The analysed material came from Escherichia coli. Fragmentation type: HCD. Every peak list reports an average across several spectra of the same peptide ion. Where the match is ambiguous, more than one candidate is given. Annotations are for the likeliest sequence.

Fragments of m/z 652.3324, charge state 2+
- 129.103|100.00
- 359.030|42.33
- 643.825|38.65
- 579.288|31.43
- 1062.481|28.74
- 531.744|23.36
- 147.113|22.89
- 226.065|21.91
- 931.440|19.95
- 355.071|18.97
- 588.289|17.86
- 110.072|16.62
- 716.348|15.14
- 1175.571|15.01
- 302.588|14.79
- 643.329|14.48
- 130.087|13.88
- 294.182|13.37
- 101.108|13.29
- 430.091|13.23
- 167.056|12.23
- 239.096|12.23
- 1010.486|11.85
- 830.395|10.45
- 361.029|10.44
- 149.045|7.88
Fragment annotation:
129.10: y1-18
643.83: precursor-17^2
579.29: y6
1062.48: y10
531.74: y10^2
147.11: y1
931.44: y9
588.29: y11^2
110.07: imm(H)
716.35: y7
1175.57: y11
643.33: precursor-18^2
130.09: y1-17
294.18: y2
101.11: a1
1010.49: b10
830.40: y8
Peptide call: KLMTNHGGGNFK (confidence 99%)
Molecular formula: C56H90N18O16S | Calculated mass: 1302.6503 Da | Protein match: Histidine--tRNA ligase (hisS, P60906) | Residues: 359-370 | Protein's organism: Escherichia coli